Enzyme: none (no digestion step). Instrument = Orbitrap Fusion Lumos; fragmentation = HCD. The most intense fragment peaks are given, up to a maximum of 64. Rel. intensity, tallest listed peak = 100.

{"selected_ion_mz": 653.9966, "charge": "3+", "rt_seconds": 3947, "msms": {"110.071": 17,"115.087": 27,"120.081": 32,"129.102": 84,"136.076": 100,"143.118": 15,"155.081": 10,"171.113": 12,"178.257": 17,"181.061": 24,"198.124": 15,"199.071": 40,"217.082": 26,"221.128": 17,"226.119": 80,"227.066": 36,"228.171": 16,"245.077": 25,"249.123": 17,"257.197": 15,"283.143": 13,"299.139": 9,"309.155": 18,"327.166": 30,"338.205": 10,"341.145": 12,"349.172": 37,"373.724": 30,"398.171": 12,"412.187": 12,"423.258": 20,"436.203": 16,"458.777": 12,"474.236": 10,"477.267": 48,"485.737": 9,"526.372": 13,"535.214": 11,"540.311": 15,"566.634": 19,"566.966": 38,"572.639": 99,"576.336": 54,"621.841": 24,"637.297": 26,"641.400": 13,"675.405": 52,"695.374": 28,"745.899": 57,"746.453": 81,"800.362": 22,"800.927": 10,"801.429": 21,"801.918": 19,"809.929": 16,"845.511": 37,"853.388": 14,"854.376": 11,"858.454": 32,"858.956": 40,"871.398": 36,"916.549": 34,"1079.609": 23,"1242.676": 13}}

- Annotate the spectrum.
  120.081 = Imm-F; 136.076 = Imm-Y; 143.118 = int. AV-CO; 171.113 = int. AV; 198.124 = int. PQ-CO; 217.082 = a2; 221.128 = int. TF-CO; 226.119 = int. PQ; 227.066 = b2-H2O; 228.171 = int. VK; 245.077 = b2; 249.123 = int. TF; 257.197 = int. KK; 309.155 = int. PQT-H2O; 327.166 = int. PQT; 338.205 = y6(2+); 341.145 = int. DPQ; 349.172 = y3; 373.724 = y7(2+); 398.171 = int. YYA; 412.187 = int. TFY; 423.258 = y8(2+); 458.777 = y9(2+); 474.236 = int. PQTF; 477.267 = y4; 540.311 = y10(2+); 572.639 = y15(3+); 576.336 = y5; 621.841 = y11(2+); 637.297 = int. PQTFY; 675.405 = y6; 695.374 = y12(2+); 745.899 = y13(2+); 800.362 = int. PQTFYY; 800.927 = y14-H2O(2+); 809.929 = y14(2+); 845.511 = y8; 858.454 = y15(2+); 858.956 = y15(2+) M+1; 916.549 = y9; 1079.609 = y10; 1242.676 = y11

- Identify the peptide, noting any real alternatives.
    EDPQTFYYAVAVVKKDS (0.99)